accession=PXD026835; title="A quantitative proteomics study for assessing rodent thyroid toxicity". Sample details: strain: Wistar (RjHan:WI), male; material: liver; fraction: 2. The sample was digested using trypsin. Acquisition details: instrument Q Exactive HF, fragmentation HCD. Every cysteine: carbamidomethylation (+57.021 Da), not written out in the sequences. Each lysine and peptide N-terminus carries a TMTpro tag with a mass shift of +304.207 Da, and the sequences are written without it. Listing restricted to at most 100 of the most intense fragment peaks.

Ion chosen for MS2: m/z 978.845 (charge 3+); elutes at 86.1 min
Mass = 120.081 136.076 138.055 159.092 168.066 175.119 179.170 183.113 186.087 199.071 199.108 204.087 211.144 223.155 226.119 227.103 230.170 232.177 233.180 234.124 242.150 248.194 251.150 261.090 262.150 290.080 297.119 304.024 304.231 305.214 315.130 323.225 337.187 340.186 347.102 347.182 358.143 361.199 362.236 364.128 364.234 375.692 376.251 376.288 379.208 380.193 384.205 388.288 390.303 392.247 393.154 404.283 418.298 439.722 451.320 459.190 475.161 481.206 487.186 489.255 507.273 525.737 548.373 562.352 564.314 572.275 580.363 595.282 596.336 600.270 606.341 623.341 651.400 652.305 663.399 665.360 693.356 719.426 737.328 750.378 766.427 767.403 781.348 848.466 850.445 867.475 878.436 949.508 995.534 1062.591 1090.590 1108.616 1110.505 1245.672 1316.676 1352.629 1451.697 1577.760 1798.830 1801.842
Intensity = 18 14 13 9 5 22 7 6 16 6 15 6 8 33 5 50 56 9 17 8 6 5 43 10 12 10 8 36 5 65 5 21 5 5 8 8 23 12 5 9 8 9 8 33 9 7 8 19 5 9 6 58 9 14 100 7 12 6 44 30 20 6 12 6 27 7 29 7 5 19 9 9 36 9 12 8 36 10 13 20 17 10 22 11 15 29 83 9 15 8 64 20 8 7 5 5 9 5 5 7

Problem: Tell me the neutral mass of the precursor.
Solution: The m/z less the proton mass (1.00728), all multiplied by 3, is 2933.513 Da.

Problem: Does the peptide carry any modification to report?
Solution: None.

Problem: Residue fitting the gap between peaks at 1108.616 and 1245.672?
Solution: It works out to 137.056, which fits histidine (H) (residue mass 137.059).

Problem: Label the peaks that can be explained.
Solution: 451.320 (y1+ +K), 580.363 (y2+ +E), 651.400 (y3+ +A), 766.427 (y4+ +D), 867.475 (y5+ +T), 995.534 (y6+ +Q), 1108.616 (y7+ +L), 1245.672 (y8+ +H), 623.341 (y8++), 404.283 (b1+ +V), 564.314 (b2+ +C), 693.356 (b3+ +E), 750.378 (b4+ +G), 878.436 (b5+ +Q), 1090.590 (b7+ +VL), 1316.676 (b9+ +PE), 562.352 (y2-H2O+), 850.445 (y5-NH3+), 376.288 (a1+), 665.360 (a3+), 1062.591 (a7+), 297.119 (int(EGQ-H2O)), 315.130 (int(EGQ)), 340.186 (int(LPE)), 347.102 (int(CEG)), 358.143 (int(PEM)), 364.234 (int(IHL)), 379.208 (int(HLQ)), 380.193 (int(EIH)), 475.161 (int(CEGQ)), 487.186 (int(PEME)), 600.270 (int(PEMEI)), 737.328 (int(PEMEIH)), 305.214 (whole tag)

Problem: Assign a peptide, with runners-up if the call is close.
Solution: VCEGQVLPEMEIHLQTDAEK
How sure: almost certain
Alternative assignments: none